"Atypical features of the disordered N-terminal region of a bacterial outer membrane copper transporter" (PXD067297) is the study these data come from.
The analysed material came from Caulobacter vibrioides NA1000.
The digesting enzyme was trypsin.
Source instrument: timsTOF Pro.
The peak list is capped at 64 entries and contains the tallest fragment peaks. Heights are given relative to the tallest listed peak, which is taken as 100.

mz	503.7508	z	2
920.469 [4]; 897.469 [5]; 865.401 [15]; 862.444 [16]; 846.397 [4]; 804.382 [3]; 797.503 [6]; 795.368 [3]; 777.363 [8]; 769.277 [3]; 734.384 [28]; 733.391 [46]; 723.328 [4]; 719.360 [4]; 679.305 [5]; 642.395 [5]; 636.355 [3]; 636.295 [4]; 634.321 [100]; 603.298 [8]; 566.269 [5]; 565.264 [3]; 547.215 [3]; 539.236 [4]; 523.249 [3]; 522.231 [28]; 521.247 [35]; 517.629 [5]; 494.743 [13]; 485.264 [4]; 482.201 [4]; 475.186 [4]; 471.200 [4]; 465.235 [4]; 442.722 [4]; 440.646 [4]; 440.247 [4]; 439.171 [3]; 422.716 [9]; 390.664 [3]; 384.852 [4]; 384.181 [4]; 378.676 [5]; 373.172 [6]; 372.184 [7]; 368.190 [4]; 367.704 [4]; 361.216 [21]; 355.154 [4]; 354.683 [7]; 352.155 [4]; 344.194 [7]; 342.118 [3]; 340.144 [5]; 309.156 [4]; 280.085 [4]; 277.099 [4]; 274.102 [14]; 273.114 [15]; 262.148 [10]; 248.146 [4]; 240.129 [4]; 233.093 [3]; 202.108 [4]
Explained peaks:
- y2, 262.148
- b3, 274.102
- y5-NH3++, 309.156
- y3-NH3, 344.194
- b4-H2O, 355.154
- y3, 361.216
- b4, 373.172
- y7-H2O++, 422.716
- prec-H2O++, 494.743
- y4, 521.247
- y5, 634.321
- y6, 733.391
- y7, 862.444
Shortlist:
  SGQ(+0.98)VIC(+57.02)VSR [98%]
Molecular formula: C40H71N13O15S | Monoisotopic mass: 1005.4913 Da | Precursor error: -4.3 ppm | Explained intensity: 49% | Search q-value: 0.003 | From protein: Beta-barrel assembly machine (BAM) protein BamB (bamB, A0A0H3C8T6) | Species: Caulobacter vibrioides | Observed mass: 1005.487 Da